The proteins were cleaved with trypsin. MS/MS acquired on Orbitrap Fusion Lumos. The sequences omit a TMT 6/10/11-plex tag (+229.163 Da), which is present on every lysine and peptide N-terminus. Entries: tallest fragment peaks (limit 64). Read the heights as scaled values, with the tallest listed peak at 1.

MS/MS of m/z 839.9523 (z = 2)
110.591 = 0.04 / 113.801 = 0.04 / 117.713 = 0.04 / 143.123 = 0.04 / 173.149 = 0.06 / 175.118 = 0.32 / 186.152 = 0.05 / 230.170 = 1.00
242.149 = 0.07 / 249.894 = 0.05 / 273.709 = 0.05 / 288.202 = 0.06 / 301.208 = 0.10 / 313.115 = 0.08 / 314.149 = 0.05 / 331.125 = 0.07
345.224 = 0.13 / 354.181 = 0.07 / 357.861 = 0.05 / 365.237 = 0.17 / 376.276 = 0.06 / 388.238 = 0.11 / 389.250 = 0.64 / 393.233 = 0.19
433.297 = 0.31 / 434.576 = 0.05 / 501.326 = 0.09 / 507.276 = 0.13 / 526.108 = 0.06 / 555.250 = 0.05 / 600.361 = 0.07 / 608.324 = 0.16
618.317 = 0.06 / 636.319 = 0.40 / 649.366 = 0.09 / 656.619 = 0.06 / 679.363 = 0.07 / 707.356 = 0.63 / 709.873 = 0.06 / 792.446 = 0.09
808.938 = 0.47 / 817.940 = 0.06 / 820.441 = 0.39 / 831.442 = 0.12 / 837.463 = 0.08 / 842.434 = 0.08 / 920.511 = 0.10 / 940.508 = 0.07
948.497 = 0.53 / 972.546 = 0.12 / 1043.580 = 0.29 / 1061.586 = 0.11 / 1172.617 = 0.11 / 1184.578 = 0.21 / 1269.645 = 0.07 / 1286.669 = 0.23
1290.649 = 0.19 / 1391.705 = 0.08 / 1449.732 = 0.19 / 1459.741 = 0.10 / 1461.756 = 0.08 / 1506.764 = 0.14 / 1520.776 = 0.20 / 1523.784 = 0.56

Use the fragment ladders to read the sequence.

The neutral mass is 1677.890 Da for the 2+ precursor at m/z 839.9523.

With water plus a proton (19.018) as the starting point, the y ladder from the C-terminus reads:
y1 175.118: +156.100 = R
y2 288.202: +113.084 = L/I
y3 389.250: +101.048 = T
y5 618.317: +229.067 = perhaps D + N (order unknown)
y(n) 972.546: +354.229 = unidentified residues
y(n) 1043.580: +71.034 = A
y(n) 1172.617: +129.037 = E
y(n) 1286.669: +114.052 = N
How far from the last y ion to MH+? 392.23 = Y with the terminal +229.16

b series from the N-terminal end, starting value H+ (1.007):
b1 393.233: +392.226 = Y with the terminal +229.16
b2 507.276: +114.043 = N
b3 636.319: +129.043 = E
b4 707.356: +71.037 = A
b5 820.441: +113.085 = L/I
b6 948.497: +128.056 = Q
b7 1061.586: +113.089 = L/I
b9 1290.649: +229.063 = perhaps D + N (order unknown)
b10 1391.705: +101.056 = T
MH+ minus water minus the last b ion: 269.18 = perhaps L/I + R (order unknown)

Partial sequence: YNEALQL[229.063 Da]TLR. L = Leu or Ile.

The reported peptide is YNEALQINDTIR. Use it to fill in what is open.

229.063 = ND (calculated 229.070)
The whole peptide comes to 1677.889 Da, against 1677.890 measured.

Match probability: 0.99
Fragment assignments: 175.118: y1, 288.202: y2, 389.250: y3, 618.317: y5, 972.546: y8, 1043.580: y9, 1172.617: y10, 1286.669: y11, 393.233: b1, 507.276: b2, 636.319: b3, 707.356: b4, 820.441: b5, 948.497: b6, 1061.586: b7, 1290.649: b9, 1391.705: b10, 842.434: y7-NH3, 1269.645: y11-NH3, 365.237: a1, 608.324: a3, 679.363: a4, 792.446: a5, 831.442: p-NH3²⁺, 242.149: int(LQ), 313.115: int(NDT-H2O), 331.125: int(NDT), 230.170: tag ion